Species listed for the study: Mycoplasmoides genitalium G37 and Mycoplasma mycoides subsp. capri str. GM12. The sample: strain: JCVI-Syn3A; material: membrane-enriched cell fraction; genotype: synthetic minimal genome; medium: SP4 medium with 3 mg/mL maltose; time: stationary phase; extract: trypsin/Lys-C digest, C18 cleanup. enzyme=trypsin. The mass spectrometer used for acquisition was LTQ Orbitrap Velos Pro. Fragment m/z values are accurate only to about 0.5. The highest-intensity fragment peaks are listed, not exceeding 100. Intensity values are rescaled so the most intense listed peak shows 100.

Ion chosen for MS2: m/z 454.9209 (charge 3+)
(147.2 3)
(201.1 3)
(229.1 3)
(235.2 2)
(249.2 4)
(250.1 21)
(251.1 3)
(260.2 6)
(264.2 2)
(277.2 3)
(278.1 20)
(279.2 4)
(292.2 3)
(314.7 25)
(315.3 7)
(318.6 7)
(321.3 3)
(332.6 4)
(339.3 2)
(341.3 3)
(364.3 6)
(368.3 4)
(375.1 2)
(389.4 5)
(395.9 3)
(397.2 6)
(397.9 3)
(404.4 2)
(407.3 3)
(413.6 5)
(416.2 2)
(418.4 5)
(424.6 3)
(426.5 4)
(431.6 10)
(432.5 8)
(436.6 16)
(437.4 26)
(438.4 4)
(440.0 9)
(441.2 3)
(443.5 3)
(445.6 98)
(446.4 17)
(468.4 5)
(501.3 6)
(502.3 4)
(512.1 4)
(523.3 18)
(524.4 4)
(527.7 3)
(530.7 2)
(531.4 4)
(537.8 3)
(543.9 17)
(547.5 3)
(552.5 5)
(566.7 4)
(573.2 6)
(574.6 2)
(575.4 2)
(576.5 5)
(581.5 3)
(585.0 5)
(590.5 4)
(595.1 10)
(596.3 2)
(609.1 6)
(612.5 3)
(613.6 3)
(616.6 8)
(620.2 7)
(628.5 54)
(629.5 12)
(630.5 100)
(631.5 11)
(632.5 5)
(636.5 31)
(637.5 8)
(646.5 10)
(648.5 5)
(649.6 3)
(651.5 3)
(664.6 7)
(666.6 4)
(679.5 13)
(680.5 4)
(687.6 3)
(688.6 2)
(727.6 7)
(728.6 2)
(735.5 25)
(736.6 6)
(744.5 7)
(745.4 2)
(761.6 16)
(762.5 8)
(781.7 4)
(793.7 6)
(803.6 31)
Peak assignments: y3 +KDR = 418.4 | y4 +L = 531.4 | y5 +P = 628.5 | y5²⁺ = 314.7 | y6 +V = 727.6 | b4 = 523.3 | b5 +I = 636.5 | b6 +V = 735.5 | b10²⁺ = 595.1 | b4 13C = 524.4 | y5 13C = 629.5 | b5 13C = 637.5 | y6 13C = 728.6 | b6 13C = 736.6
What it could be:
* (cam)-HDNVIVPLKDR	weak
* H(cam)DNVIVPLKDR	very weak
* HD(cam)NVIVPLKDR	very weak